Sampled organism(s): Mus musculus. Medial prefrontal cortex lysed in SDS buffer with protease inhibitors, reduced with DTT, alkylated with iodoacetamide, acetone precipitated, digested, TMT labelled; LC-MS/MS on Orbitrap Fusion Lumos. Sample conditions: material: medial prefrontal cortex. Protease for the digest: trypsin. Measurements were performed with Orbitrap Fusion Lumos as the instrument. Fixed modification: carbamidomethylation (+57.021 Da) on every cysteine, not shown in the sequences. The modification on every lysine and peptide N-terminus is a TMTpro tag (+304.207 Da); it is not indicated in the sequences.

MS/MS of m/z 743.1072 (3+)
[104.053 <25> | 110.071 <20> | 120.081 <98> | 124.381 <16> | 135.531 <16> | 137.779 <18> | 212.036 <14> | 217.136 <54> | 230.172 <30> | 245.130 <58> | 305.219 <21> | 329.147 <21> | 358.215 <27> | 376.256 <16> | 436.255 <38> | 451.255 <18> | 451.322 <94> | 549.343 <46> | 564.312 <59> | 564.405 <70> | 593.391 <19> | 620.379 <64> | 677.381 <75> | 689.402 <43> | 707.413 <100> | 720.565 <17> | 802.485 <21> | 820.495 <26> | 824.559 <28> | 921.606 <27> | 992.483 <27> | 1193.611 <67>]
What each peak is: b4 707.413, imm(F) 120.081, y1 451.322, y2 564.405, b8 1193.611, b3 620.379, int PF 245.130, int PF-CO 217.136, b2 549.343, b4-H2O 689.402, b1 436.255, y4 824.559, int LPF 358.215, y5 921.606, b5 820.495, imm(M) 104.053, b5-H2O 802.485
Assignment: MIASIEEDLPFLLK (confidence 99%)
PTMs: only the fixed ones
Molecular formula: C91[13C]14H173N17[15N]4O28S
Monoisotopic mass: 2226.2831 Da
Precursor mass error: +7.5 ppm
Cleavages seen: 10 of 13
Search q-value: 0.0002
Source protein: MKIAA1621 protein (Pcdhb17, Q80TB2)
Protein's organism: Mus musculus
Observed mass: 2226.300 Da
Order taken from the database: E6-D8, F11-L12